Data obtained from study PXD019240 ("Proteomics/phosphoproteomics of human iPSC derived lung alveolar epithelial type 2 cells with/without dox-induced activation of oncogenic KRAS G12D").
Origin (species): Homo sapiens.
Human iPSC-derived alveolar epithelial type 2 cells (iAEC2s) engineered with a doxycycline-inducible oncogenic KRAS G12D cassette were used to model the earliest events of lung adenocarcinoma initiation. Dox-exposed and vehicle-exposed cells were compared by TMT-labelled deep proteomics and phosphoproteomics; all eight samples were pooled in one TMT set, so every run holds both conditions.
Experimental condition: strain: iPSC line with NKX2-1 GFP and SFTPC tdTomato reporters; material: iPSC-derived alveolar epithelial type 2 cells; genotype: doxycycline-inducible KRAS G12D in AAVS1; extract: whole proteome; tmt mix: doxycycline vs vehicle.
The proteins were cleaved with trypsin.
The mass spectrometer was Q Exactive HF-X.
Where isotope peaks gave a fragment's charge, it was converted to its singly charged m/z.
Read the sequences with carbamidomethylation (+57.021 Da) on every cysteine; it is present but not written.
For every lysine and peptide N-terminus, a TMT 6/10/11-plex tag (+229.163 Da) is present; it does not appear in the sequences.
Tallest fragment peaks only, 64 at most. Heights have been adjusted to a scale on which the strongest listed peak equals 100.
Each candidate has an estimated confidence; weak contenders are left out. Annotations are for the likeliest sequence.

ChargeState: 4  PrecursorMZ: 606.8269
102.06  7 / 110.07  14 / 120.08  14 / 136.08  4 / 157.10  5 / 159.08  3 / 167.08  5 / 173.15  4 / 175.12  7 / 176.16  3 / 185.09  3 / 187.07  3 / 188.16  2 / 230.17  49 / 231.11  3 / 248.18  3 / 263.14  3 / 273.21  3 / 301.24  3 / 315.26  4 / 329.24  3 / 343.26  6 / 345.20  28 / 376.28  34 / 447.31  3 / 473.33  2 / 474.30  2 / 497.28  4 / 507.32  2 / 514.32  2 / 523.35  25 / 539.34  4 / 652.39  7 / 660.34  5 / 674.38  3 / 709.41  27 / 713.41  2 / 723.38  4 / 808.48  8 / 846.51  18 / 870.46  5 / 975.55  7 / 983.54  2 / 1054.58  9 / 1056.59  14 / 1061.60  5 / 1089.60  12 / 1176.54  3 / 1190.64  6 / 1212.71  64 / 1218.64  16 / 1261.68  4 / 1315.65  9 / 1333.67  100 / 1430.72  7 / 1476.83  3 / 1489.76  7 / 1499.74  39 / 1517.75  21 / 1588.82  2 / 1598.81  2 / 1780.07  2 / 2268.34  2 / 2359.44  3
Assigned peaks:
376.28 y(1)
523.35 y(2)
652.39 y(3)
709.41 y(4)
808.48 y(5)
846.51 b(4)
975.55 b(5)
1089.60 b(6)
1218.64 b(7)
1333.67 b(8)
1430.72 b(9)
1517.75 b(10)
1315.65 b(8)-H2O
1499.74 b(10)-H2O
1598.81 b(11)-H2O
1190.64 a(7)
1489.76 a(10)
157.10 int. VG
159.08 int. GE-CO
167.08 int. PS-H2O
185.09 int. PS
187.07 int. GE
102.06 immonium E
120.08 immonium F
230.17 whole tag
What it could be:
#1 GKSDENEDPSVVGEFK (very strong)
Bond coverage: 12 of 15; Source protein: Myoferlin (MYOF, Q9NZM1); Species: Homo sapiens